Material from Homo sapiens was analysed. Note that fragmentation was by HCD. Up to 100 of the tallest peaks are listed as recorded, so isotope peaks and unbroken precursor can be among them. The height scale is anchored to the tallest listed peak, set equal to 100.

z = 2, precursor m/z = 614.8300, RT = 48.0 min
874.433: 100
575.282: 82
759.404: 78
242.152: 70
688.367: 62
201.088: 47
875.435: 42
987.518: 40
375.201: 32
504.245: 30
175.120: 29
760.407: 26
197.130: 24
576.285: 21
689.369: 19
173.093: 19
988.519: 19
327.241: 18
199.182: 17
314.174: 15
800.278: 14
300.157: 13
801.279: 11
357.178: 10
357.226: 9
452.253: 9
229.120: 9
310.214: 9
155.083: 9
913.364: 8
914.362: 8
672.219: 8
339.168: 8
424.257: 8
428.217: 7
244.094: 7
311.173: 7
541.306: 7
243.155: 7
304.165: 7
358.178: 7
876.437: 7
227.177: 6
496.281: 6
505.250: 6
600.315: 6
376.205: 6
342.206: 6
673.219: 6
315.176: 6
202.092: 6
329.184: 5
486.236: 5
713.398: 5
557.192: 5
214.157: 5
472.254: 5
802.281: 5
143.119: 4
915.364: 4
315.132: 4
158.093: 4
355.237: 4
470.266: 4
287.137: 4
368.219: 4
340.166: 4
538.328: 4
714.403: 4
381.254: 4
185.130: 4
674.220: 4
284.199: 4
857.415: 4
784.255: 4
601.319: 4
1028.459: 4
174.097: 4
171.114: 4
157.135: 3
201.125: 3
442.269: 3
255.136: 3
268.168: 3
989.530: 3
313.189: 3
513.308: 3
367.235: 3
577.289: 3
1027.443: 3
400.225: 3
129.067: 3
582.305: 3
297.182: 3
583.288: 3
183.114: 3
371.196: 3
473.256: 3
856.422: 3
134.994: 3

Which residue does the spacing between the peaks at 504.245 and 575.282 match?
The difference is 71.037, which corresponds to alanine (A), residue mass 71.037.

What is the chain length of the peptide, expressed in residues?
Its length is 12 residues.

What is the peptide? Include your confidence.
AGLLDALAEAER - 90%

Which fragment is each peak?
175.12: y1
304.17: y2
375.20: y3
504.25: y4
575.28: y5
688.37: y6
759.40: y7
874.43: y8
987.52: y9
129.07: b2
242.15: b3
355.24: b4
470.27: b5
541.31: b6
158.09: y1-NH3
287.14: y2-NH3
486.24: y4-H2O
856.42: y8-H2O
452.25: b5-H2O
214.16: a3
327.24: a4
442.27: a5
513.31: a6
143.12: int(GL-CO)
157.14: int(AL-CO)
171.11: int(GL)
173.09: int(AE-CO)
185.13: int(AL)
199.18: int(LL-CO)
201.09: int(AE)
201.13: int(LD-CO)
227.18: int(LL)
229.12: int(LD)
284.20: int(GLL)
300.16: int(LDA)
314.17: int(LAE)
342.21: int(LLD)
371.20: int(DALA)
174.10: int(AE-CO)+i
202.09: int(AE)+i
243.16: b3+i
315.18: int(LAE)+i
376.21: y3+i
505.25: y4+i
576.29: y5+i
577.29: y5+2i
689.37: y6+i
760.41: y7+i
875.44: y8+i
876.44: y8+2i
988.52: y9+i
989.53: y9+2i

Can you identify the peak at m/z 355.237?
The peak at m/z 355.237 comes from b4, that is, the first 4 residues (AGLL), charge 1+.